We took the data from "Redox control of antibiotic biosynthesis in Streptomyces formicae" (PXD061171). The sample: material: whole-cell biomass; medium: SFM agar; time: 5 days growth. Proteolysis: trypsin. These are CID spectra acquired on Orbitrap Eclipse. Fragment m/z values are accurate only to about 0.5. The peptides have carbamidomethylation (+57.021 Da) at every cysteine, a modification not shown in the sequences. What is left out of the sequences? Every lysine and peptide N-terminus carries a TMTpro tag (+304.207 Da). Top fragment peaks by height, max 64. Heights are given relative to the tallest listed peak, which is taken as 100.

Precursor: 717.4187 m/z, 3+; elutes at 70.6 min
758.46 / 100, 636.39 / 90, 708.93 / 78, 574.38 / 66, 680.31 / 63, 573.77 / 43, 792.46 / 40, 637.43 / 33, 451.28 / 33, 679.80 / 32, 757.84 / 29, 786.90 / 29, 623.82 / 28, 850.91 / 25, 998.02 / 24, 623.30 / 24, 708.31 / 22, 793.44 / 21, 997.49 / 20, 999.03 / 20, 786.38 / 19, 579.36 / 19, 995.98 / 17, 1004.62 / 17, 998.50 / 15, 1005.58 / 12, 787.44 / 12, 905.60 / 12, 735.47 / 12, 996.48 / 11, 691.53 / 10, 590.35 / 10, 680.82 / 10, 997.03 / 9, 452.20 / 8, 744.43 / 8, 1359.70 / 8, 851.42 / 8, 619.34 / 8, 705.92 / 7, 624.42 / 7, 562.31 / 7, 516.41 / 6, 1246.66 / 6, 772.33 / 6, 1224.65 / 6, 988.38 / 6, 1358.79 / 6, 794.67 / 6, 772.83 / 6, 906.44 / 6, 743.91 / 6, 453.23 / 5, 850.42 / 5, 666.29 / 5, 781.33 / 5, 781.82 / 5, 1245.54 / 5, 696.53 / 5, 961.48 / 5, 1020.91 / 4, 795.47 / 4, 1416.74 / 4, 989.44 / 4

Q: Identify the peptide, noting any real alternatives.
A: RVENVEDVLGVGQK
Match confidence: very high
Close rivals: nothing close

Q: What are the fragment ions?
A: 451.28: y1 | 452.20: y1 isotope | 516.41: b6++ | 562.31: y2-NH3 | 573.77: b7++ | 579.36: y2 | 619.34: y3-NH3 | 623.82: b8++ | 636.39: y3 | 637.43: y3 isotope | 680.31: b9++ | 708.31: b10++ | 735.47: y4 | 757.84: b11++ | 786.38: b12++ or b4-NH3 | 792.46: y5 | 793.44: y5 isotope | 850.91: b13++ | 905.60: y6 | 906.44: y6 isotope | 1004.62: y7 | 1005.58: y7 isotope | 1245.54: b8 | 1358.79: b9